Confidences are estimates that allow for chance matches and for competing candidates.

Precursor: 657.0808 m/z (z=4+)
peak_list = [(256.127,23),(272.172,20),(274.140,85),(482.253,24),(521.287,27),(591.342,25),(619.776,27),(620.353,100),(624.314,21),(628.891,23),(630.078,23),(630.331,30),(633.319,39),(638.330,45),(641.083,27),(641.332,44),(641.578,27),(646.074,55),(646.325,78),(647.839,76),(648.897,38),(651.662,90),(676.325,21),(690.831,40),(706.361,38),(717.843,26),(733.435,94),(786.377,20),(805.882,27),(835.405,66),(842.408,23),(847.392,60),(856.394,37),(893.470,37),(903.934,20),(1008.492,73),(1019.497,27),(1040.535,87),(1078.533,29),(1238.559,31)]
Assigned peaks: no assignments
Interpretation: no peptide assigned

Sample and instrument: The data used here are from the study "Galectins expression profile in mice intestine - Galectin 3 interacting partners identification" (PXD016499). The sample was obtained from Mus musculus. Sample details: strain: C57BL/6; material: jejunum enterocytes. Enzyme used for proteolysis: trypsin. Fragmentation technique: HCD.